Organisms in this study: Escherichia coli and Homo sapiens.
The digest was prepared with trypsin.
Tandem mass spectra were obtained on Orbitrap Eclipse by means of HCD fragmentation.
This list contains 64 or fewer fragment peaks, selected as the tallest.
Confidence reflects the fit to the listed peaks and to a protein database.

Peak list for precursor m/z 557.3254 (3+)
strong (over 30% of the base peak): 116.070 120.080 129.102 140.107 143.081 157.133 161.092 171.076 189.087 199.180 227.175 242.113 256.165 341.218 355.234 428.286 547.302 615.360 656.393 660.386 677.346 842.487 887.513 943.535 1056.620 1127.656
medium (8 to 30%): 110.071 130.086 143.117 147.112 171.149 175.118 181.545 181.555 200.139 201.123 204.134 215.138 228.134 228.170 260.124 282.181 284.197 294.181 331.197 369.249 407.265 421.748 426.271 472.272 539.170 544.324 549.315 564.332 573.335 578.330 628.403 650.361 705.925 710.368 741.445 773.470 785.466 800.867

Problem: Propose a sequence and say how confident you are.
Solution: STAVK(prop)ALTGGIAHLFK
Match probability: 0.90

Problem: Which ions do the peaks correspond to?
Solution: Imm-H = 110.071, Imm-F = 120.080, y1-H2O = 129.102, y1-NH3 = 130.086, y1 = 147.112, a2 = 161.092, b2-H2O = 171.076, b2 = 189.087, y3^2 = 204.134, internal LT = 215.138, internal GGI = 228.134, internal K(prop)A-CO = 228.170, b3-H2O = 242.113, internal K(prop)A = 256.165, b3 = 260.124, internal VK(prop) = 284.197, y2 = 294.181, internal AVK(prop) = 355.234, internal K(prop)AL = 369.249, y3 = 407.265, y8^2 = 421.748, internal AVK(prop)A = 426.271, y9^2 = 472.272, y4 = 544.324, y11^2 = 564.332, y5 = 615.360, y12^2 = 656.393, y13^2 = 705.925, y14^2 = 741.445, y7 = 785.466, y8 = 842.487, y9 = 943.535, y10 = 1056.620, y11 = 1127.656

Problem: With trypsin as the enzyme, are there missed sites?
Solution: Zero missed sites.